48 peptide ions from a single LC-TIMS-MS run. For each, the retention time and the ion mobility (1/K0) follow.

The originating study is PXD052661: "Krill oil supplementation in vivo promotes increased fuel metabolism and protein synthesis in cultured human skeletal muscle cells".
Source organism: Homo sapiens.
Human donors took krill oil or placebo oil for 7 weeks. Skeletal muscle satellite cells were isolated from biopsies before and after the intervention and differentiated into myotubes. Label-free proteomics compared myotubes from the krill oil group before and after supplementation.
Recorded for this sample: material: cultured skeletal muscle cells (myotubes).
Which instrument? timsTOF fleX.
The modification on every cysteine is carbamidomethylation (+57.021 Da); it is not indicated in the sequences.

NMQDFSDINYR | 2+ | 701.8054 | 24.3 min | 0.883
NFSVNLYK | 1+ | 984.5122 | 24.2 min | 1.274
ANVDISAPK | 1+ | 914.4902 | 13.3 min | 1.268
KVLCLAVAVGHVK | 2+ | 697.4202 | 20.5 min | 0.948
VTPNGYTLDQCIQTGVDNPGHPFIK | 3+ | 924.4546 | 32.8 min | 1.020
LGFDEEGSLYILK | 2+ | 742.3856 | 41.7 min | 0.907
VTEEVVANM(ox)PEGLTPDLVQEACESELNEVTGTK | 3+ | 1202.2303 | 45.5 min | 1.051
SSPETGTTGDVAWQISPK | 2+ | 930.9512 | 26.4 min | 1.004
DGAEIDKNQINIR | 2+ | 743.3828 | 17.4 min | 0.923
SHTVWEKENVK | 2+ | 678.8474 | 8.2 min | 0.867
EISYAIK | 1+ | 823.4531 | 15.8 min | 1.207
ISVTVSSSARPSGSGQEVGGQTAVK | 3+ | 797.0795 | 17.4 min | 0.864
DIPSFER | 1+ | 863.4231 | 20.3 min | 1.216
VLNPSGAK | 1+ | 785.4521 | 7.8 min | 1.167
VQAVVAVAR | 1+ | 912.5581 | 14.8 min | 1.273
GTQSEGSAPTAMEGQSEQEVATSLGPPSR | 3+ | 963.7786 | 26.8 min | 1.033
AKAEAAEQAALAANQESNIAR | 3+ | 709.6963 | 18.2 min | 0.914
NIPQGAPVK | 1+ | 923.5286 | 11.5 min | 1.261
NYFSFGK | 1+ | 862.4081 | 23.5 min | 1.215
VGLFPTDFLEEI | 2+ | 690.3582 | 64.2 min | 0.890
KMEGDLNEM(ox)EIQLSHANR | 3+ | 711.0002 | 17.3 min | 0.864
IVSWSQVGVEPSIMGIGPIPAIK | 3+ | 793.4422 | 55.4 min | 0.941
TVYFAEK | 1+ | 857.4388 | 13.9 min | 1.234
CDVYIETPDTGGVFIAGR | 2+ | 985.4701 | 37.0 min | 1.037
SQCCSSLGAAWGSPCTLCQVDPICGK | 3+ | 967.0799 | 38.5 min | 0.916
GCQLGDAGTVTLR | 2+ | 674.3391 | 20.7 min | 0.886
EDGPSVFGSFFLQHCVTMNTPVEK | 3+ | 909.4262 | 46.8 min | 0.907
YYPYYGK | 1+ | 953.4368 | 14.3 min | 1.268
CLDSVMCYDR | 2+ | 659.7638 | 22.4 min | 0.872
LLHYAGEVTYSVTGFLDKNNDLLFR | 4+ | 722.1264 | 47.8 min | 0.893
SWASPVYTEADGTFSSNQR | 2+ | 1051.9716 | 29.5 min | 1.066
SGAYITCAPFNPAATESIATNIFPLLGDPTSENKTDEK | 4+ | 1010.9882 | 57.4 min | 0.979
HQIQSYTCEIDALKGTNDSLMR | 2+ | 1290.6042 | 28.4 min | 1.187
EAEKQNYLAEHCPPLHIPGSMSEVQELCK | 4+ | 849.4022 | 31.4 min | 0.892
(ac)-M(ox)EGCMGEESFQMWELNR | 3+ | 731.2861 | 46.1 min | 0.861
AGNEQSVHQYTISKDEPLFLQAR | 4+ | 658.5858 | 26.8 min | 0.864
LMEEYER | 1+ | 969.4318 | 12.4 min | 1.265
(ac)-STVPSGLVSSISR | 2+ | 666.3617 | 24.8 min | 0.887
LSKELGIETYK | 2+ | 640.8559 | 26.0 min | 0.894
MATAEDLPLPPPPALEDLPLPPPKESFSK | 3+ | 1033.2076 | 52.2 min | 0.963
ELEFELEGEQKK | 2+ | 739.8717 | 21.9 min | 0.961
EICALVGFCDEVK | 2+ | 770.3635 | 35.1 min | 0.943
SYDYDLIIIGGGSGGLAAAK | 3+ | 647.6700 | 43.3 min | 0.887
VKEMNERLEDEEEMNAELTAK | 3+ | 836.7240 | 20.7 min | 0.879
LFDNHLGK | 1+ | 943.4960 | 13.5 min | 1.270
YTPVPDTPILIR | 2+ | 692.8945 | 34.6 min | 0.889
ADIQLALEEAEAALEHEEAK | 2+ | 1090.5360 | 50.4 min | 1.187
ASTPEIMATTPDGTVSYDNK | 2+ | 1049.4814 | 26.5 min | 1.081